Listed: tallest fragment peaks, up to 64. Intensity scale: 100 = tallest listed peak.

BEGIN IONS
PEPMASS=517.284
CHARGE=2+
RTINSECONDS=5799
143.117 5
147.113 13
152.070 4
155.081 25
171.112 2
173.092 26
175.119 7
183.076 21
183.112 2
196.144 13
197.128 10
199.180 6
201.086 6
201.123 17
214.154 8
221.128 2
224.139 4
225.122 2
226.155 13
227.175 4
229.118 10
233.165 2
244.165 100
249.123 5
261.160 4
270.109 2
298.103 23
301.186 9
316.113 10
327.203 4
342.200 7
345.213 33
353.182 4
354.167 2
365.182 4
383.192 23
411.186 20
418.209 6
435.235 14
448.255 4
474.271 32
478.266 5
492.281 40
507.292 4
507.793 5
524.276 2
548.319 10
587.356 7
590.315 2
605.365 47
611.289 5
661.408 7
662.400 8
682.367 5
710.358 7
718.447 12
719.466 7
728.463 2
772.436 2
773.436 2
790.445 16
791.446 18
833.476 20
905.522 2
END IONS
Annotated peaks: 147.113 (y1 +K), 244.165 (y2 +P), 345.213 (y3 +T), 492.281 (y4 +F), 605.365 (y5 +I), 718.447 (y6 +L), 833.476 (y7 +D), 201.086 (b2 +EA), 316.113 (b3 +D), 226.155 (y2-18), 327.203 (y3-18), 474.271 (y4-18), 587.356 (y5-18), 183.076 (b2-18), 298.103 (b3-18), 411.186 (b4-18), 524.276 (b5-18), 173.092 (a2), 199.180 (internal LI-28), 201.123 (internal DL-28), 221.128 (internal FT-28), 227.175 (internal LI), 229.118 (internal DL), 233.165 (internal IF-28), 249.123 (internal FT), 261.160 (internal IF), 342.200 (internal DLI)
Sequence: EADLIFTPK
Posterior probability: 99%
PTMs: none
Molecular formula: C48H76N10O15
Monoisotopic mass: 1032.5492 Da
Matched intensity: 65%
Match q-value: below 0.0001
Protein match: Outer membrane protein (B9G79_04065, A0A1Z3ND76)
Protein's organism: Bdellovibrio bacteriovorus
Neutral mass: 1032.553 Da

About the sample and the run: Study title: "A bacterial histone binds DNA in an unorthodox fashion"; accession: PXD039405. The proteins had been digested by trypsin. Fragmentation type: HCD.